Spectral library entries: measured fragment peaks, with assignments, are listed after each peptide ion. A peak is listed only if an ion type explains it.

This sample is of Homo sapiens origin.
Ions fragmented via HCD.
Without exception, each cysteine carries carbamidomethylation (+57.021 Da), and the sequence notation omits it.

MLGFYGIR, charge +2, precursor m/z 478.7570
mz 120.082, h 8, assignment imm(F) | mz 136.076, h 5, assignment imm(Y) | mz 143.119, h 1, assignment internal-LG-CO |
mz 158.093, h 3, assignment y1-NH3 | mz 171.114, h 1, assignment internal-LG | mz 175.120, h 10, assignment y1 |
mz 217.138, h 68, assignment a2 | mz 245.132, h 9, assignment b2 | mz 302.156, h 6, assignment b3 |
mz 328.199, h 5, assignment y3-NH3 | mz 345.226, h 8, assignment y3 | mz 425.183, h 2, assignment internal-GFYG |
mz 491.262, h 5, assignment y4-NH3 | mz 508.292, h 13, assignment y4 | mz 655.360, h 7, assignment y5 |
mz 695.361, h 3, assignment y6-NH3 | mz 712.381, h 100, assignment y6 | mz 825.464, h 19, assignment y7
Conf.: 99%

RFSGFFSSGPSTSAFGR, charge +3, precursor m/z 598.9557
mz 120.081, h 100, assignment imm(F) | mz 127.087, h 8, assignment internal-GP-CO | mz 155.081, h 7, assignment internal-GP |
mz 157.097, h 8, assignment internal-PS-CO | mz 175.119, h 6, assignment y1 | mz 185.092, h 8, assignment internal-PS |
mz 232.140, h 9, assignment y2 | mz 242.113, h 6, assignment internal-SGP | mz 310.663, h 6, assignment y6-H2O^2+ |
mz 371.687, h 6, assignment b6^2+ | mz 379.208, h 17, assignment y3 | mz 402.706, h 6, assignment y8-H2O^2+ |
mz 411.708, h 32, assignment y8^2+ | mz 415.203, h 9, assignment b7^2+ | mz 440.217, h 6, assignment y9^2+ |
mz 448.229, h 16, assignment b4 | mz 450.246, h 25, assignment y4 | mz 478.224, h 9, assignment b9-H2O^2+ |
mz 537.273, h 44, assignment y5 | mz 567.304, h 14, assignment a5 | mz 595.298, h 95, assignment b5 |
mz 638.324, h 50, assignment y6 | mz 714.372, h 21, assignment a6 | mz 725.357, h 50, assignment y7 |
mz 742.366, h 50, assignment b6 | mz 801.399, h 10, assignment a7 | mz 804.400, h 10, assignment y8-H2O |
mz 805.389, h 5, assignment y8-NH3 | mz 811.388, h 13, assignment b7-H2O | mz 822.409, h 81, assignment y8 |
mz 829.397, h 21, assignment b7 | mz 879.430, h 33, assignment y9 | mz 888.434, h 14, assignment a8 |
mz 898.412, h 5, assignment b8-H2O | mz 916.429, h 20, assignment b8 | mz 945.455, h 16, assignment a9 |
mz 955.439, h 7, assignment b9-H2O | mz 966.460, h 18, assignment y10 | mz 973.452, h 52, assignment b9 |
mz 1053.495, h 8, assignment y11
Conf.: 99%

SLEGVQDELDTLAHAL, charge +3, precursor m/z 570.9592
mz 110.072, h 24, assignment imm(H) | mz 169.062, h 5, assignment internal-EG-H2O | mz 173.129, h 100, assignment a2 |
mz 181.109, h 12, assignment internal-AH-CO | mz 187.072, h 10, assignment internal-EG | mz 187.145, h 6, assignment internal-TL-CO |
mz 197.129, h 5, assignment internal-TL-H2O | mz 199.072, h 7, assignment internal-DT-H2O | mz 201.124, h 31, assignment b2 |
mz 209.104, h 64, assignment internal-AH | mz 215.140, h 4, assignment internal-TL | mz 217.083, h 11, assignment internal-DT |
mz 227.067, h 12, assignment internal-DE-H2O | mz 229.119, h 5, assignment internal-LD | mz 243.135, h 5, assignment internal-LE |
mz 244.094, h 13, assignment internal-QD | mz 245.078, h 16, assignment internal-DE | mz 280.142, h 17, assignment internal-AHA |
mz 285.157, h 6, assignment internal-GVQ | mz 312.157, h 13, assignment b3-H2O | mz 322.189, h 13, assignment y3-H2O |
mz 330.167, h 9, assignment b3 | mz 340.199, h 36, assignment y3 | mz 355.126, h 6, assignment internal-QDE-H2O |
mz 369.178, h 11, assignment b4-H2O | mz 373.136, h 7, assignment internal-QDE | mz 387.189, h 8, assignment b4 |
mz 393.226, h 10, assignment y4-H2O | mz 411.237, h 30, assignment y4 | mz 423.234, h 8, assignment internal-TLAH |
mz 458.264, h 9, assignment a5 | mz 468.252, h 8, assignment b5-H2O | mz 486.261, h 8, assignment b5 |
mz 524.322, h 13, assignment y5 | mz 625.371, h 15, assignment y6 | mz 722.387, h 16, assignment y7-H2O |
mz 740.398, h 17, assignment y7 | mz 835.472, h 4, assignment y8-H2O | mz 853.483, h 4, assignment y8
Conf.: 99%

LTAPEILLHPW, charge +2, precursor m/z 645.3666
mz 110.071, h 11, assignment imm(H) | mz 141.102, h 8, assignment internal-AP-CO | mz 169.097, h 8, assignment internal-AP |
mz 187.144, h 25, assignment a2 | mz 197.128, h 100, assignment b2-H2O | mz 199.108, h 15, assignment internal-PE-CO |
mz 205.097, h 6, assignment y1 | mz 215.139, h 21, assignment b2 | mz 227.103, h 41, assignment internal-PE |
mz 235.119, h 11, assignment internal-HP | mz 251.150, h 6, assignment internal-LH | mz 268.165, h 34, assignment b3-H2O |
mz 298.140, h 10, assignment internal-APE | mz 302.150, h 97, assignment y2 | mz 340.187, h 27, assignment internal-PEI |
mz 364.234, h 18, assignment internal-LLH | mz 383.229, h 4, assignment b4 | mz 421.198, h 19, assignment y3-H2O |
mz 439.207, h 25, assignment y3 | mz 453.271, h 17, assignment internal-PEIL | mz 477.318, h 16, assignment internal-ILLH |
mz 493.775, h 7, assignment y8-H2O^2+ | mz 502.782, h 98, assignment y8^2+ | mz 538.298, h 9, assignment y9^2+ |
mz 552.293, h 13, assignment y4 | mz 566.355, h 16, assignment internal-PEILL | mz 607.350, h 3, assignment b6-H2O |
mz 665.376, h 26, assignment y5 | mz 703.414, h 65, assignment internal-PEILLH | mz 778.461, h 41, assignment y6 |
mz 889.500, h 3, assignment y7-H2O | mz 907.504, h 22, assignment y7 | mz 1004.555, h 61, assignment y8 |
mz 1075.592, h 24, assignment y9 | mz 1176.632, h 7, assignment y10
Conf.: 99%

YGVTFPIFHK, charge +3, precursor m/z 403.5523
mz 110.071, h 9, assignment imm(H) | mz 120.081, h 61, assignment imm(F) | mz 129.102, h 14, assignment y1-H2O |
mz 136.075, h 100, assignment imm(Y) | mz 221.092, h 7, assignment b2 | mz 240.133, h 7, assignment internal-GVT-H2O |
mz 258.144, h 7, assignment internal-GVT | mz 266.161, h 10, assignment y2-H2O | mz 284.170, h 35, assignment y2 |
mz 285.133, h 27, assignment internal-FH | mz 321.191, h 10, assignment y5^2+ | mz 413.229, h 9, assignment y3-H2O |
mz 421.206, h 11, assignment b4 | mz 431.239, h 37, assignment y3 | mz 544.321, h 11, assignment y4 |
mz 641.378, h 80, assignment y5 | mz 788.438, h 12, assignment y6 | mz 889.495, h 13, assignment y7
Conf.: 99%